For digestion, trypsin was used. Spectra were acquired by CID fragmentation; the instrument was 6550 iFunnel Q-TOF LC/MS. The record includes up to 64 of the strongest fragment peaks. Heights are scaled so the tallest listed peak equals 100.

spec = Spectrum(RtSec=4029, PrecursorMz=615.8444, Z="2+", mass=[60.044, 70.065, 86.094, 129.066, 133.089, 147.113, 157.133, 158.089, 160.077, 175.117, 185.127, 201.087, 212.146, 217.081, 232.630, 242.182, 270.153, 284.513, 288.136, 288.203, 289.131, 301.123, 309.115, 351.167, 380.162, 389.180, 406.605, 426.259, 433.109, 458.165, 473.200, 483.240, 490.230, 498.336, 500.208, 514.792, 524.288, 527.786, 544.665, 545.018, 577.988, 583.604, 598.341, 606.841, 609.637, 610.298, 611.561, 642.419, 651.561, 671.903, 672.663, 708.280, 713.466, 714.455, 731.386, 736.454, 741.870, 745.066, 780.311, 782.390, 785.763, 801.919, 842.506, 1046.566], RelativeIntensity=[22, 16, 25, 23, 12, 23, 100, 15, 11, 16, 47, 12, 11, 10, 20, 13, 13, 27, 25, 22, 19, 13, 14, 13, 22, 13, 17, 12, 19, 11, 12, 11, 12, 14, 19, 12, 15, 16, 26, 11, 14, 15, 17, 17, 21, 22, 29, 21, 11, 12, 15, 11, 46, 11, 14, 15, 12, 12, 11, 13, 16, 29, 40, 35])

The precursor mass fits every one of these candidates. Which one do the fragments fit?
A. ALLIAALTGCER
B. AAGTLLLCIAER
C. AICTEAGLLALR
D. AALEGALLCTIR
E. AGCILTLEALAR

C - AICTEAGLLALR. b and y ions matched in the spectrum: 3 for A, 1 for B, 9 for C, 2 for D and 2 for E.

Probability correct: 0.99
Annotated peaks:
86.09,imm. L/I
157.13,a2
158.09,y1-NH3
175.12,y1
185.13,b2
288.14,b3
288.20,y2
389.18,b4
500.21,b5-H2O
514.79,y10-H2O 2+
606.84,precursor-H2O 2+
642.42,y6
713.47,y7
842.51,y8
1046.57,y10